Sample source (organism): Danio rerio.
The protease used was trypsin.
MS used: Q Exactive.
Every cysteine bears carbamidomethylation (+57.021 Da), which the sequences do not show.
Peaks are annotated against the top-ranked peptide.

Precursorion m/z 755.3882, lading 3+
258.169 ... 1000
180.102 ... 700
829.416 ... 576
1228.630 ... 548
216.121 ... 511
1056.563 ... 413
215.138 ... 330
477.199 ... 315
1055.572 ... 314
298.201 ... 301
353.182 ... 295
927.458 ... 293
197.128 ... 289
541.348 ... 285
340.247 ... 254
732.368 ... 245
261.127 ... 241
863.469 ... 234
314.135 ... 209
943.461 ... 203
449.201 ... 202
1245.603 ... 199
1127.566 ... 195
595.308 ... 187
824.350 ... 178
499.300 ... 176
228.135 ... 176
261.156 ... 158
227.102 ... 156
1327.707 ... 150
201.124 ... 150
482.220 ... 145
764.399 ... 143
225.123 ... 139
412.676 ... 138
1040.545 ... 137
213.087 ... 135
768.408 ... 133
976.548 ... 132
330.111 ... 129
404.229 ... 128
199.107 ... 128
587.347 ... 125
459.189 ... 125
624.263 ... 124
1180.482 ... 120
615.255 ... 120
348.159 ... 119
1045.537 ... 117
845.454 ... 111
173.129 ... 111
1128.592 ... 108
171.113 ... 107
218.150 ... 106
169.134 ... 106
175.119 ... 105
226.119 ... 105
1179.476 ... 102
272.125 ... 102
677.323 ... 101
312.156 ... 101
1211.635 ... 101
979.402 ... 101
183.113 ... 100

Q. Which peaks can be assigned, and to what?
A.
ion	m/z
y(4)	482.220
y(5)	595.308
y(6)	732.368
y(7)	829.416
y(8)	943.461
y(9)	1056.563
y(10)	1127.566
y(11)	1228.630
y(12)	1327.707
b(2)	261.127
b(3)	348.159
b(4)	477.199
b(6)	677.323
b(7)	824.350
b(2)-CH4SO	197.128
b(4)-H2O	459.189
int IGYD	449.201

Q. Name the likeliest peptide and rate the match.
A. LM(+15.99)SESLM(+15.99)LVTALNPHIGYDK
Estimated confidence: very likely, 90%

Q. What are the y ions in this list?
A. y4, y5, y6, y7, y8, y9, y10, y11 and y12.

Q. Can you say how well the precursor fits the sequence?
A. Calculation gives m/z 755.3816, hence an error of +8.8 ppm.

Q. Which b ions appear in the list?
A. b2, b3, b4, b6 and b7.

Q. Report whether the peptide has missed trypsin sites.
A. Missed cleavages: none.